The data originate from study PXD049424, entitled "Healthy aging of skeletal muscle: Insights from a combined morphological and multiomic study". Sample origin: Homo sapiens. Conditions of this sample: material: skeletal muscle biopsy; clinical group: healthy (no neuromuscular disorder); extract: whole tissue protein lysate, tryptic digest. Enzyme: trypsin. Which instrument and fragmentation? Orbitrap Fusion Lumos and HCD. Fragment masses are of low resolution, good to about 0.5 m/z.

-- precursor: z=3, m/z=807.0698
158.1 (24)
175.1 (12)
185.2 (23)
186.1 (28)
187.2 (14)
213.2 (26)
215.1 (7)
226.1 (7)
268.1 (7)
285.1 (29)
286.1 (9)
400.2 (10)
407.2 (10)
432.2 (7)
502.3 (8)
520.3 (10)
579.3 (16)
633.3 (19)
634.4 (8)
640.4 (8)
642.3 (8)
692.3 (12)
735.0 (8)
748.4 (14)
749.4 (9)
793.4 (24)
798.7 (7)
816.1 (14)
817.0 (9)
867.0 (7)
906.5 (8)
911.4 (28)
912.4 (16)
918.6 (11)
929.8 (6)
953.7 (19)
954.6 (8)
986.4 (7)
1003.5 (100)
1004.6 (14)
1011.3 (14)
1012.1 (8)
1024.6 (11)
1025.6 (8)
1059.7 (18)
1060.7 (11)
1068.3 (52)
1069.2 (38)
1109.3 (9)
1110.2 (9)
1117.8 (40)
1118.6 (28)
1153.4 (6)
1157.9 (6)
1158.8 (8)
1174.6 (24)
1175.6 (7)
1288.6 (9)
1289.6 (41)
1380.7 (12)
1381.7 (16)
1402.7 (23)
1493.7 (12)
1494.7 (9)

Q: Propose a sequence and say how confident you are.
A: NAVNDAGFHLNNQLYDIITMR (prob. 99%)

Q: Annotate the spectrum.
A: y18^2+ = 1068.3, y19^2+ = 1117.8, b3 = 285.1, b2 = 186.1, y7 = 911.4, a2 or y1-17 = 158.1, y5 = 633.3, y16^2+ = 953.7, y7 13C = 912.4, y13^2+ = 816.1, y17^2+ = 1011.3, y6 = 748.4, y1 = 175.1, y11 = 1380.7, y12 = 1493.7, y8 = 1024.6, y4 = 520.3, y3 = 407.2, y12 13C = 1494.7, y4-18 = 502.3, b7 = 642.3, y8 13C = 1025.6, b3-17 = 268.1

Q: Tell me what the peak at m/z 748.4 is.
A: m/z 748.4 is identified as y6, representing the last 6 residues (DIITMR), charge 1+.